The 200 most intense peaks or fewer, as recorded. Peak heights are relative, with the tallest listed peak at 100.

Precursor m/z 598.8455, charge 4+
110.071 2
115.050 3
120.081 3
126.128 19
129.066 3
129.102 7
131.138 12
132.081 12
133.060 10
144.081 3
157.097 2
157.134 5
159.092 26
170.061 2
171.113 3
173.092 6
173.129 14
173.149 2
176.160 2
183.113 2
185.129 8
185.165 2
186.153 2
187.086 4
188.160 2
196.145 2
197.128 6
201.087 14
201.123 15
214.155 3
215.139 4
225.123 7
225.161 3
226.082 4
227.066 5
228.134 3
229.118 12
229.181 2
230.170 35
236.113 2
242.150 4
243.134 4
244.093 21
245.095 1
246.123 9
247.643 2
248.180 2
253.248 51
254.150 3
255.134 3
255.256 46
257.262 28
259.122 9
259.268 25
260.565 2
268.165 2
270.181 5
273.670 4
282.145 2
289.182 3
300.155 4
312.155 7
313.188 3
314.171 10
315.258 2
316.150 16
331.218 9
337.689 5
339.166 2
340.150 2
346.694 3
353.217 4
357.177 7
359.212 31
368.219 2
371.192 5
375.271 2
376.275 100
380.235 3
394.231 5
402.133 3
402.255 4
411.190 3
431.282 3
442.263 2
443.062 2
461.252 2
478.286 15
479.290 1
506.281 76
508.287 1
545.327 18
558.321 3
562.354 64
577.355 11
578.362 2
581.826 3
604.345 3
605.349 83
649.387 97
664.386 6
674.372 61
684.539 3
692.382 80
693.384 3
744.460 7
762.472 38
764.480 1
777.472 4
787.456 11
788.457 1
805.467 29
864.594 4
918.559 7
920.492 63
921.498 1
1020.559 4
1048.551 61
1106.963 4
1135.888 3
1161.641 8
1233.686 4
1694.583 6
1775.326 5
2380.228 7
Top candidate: (+229.16)-EFVSLDQLAELGVLSWK(+229.16)
Confidence: near certain, 99%
Modifications: a TMT 6/10/11-plex tag on the N-terminus and a TMT 6/10/11-plex tag on K17; Chemical formula: C106[13C]8H180N22[15N]2O31; Precursor mass error: +3.1 ppm; Intensity explained: 76%; Cleavages seen: 13 of 16; Taxon: Pisum sativum
Fragment ions: imm(F) (120.081); reporter ion (126.128); internal GV-CO (129.102); reporter ion (131.138); internal GV (157.097); internal LA-CO (157.134); imm(W) (159.092); internal LG (171.113); internal AE-CO (173.092); internal SL-CO (173.129); internal SL-H2O (183.113); internal LA (185.129); internal AE (201.087); internal SL (201.123); internal QL-CO (214.155); internal EL-CO (215.139); internal EL-H2O (225.123); internal LD (229.118); cleaved tag (230.170); internal QL (242.150); internal EL (243.134); internal DQ (244.093); internal DQ isotope (245.095); internal LGV (270.181); internal ELG-H2O (282.145); internal ELG (300.155); internal QLA (313.188); internal LAE (314.171); internal SLD (316.150); a1 (331.218); internal LDQ (357.177); b1 (359.212); internal AELG (371.192); y1 (376.275); a2 (478.286); a2 isotope (479.290); b2 (506.281); y2-NH3 (545.327); y2 (562.354); a3 (577.355); a3 isotope (578.362); b3 (605.349); y3 (649.387); a4 (664.386); b4-H2O (674.372); b4 (692.382); b4 isotope (693.384); y4-H2O (744.460); y4 (762.472); a5 (777.472); b5-H2O (787.456); b5-H2O isotope (788.457); b5 (805.467); y6 (918.559); b6 (920.492); b6 isotope (921.498); a7 (1020.559); b7 (1048.551); b8 (1161.641)

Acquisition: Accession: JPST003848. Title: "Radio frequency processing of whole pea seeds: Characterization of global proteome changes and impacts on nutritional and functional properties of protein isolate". The sample derives from Lathyrus oleraceus subsp. oleraceus. Conditions of this sample: material: seed protein isolate. The protease here was trypsin. Note that the instrument was Q Exactive.